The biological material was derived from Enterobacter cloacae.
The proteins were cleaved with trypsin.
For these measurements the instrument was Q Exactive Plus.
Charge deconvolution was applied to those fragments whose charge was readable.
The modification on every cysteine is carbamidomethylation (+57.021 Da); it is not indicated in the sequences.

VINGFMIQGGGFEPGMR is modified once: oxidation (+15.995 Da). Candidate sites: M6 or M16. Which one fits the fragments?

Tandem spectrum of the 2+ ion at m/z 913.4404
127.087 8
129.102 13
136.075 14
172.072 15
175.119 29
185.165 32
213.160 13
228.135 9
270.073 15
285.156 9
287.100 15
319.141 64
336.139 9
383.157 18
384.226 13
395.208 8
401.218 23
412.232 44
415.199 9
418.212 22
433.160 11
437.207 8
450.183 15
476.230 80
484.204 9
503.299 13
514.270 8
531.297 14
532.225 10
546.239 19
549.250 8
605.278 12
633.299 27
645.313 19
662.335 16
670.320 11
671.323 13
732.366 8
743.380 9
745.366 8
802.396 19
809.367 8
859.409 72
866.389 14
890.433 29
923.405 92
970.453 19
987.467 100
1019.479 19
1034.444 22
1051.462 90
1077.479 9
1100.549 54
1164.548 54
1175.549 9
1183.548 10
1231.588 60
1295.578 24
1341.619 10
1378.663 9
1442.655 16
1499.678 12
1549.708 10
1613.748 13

Modification site M16, peptide VINGFMIQGGGFEPGM[Oxidation]R. There is a fit between y4 at 476.230, y9 at 923.405 and y10 at 1051.462 and M16, and none between y4 at 476.230, y9 at 923.405 and y10 at 1051.462 and M6.

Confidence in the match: very likely, 95%
Marked peaks: 987.467 y10-CH4SO | 923.405 y9 | 1051.462 y10 | 476.230 y4 | 859.409 y9-CH4SO | 319.141 int(NGF) | 1231.588 y12-CH4SO | 1164.548 y11 | 1100.549 y11-CH4SO | 412.232 y4-CH4SO | 185.165 a2 | 175.119 y1 | 1295.578 y12 | 1034.444 y10-NH3 | 802.396 y8-CH4SO | 645.313 b6-NH3 | 1442.655 y13 | 662.335 b6 | 172.072 int(GGG) | 450.183 int(NGFM) | 531.297 b5 | 866.389 y8 | 503.299 a5 | 1613.748 y15 | 213.160 b2 | 384.226 b4 | 1499.678 y14 | 605.278 y5 | 1549.708 y15-CH4SO | 336.139 int(GFM) | 1378.663 y13-CH4SO | 285.156 int(ING) | 514.270 b5-NH3 | 809.367 y7 | 745.366 y7-CH4SO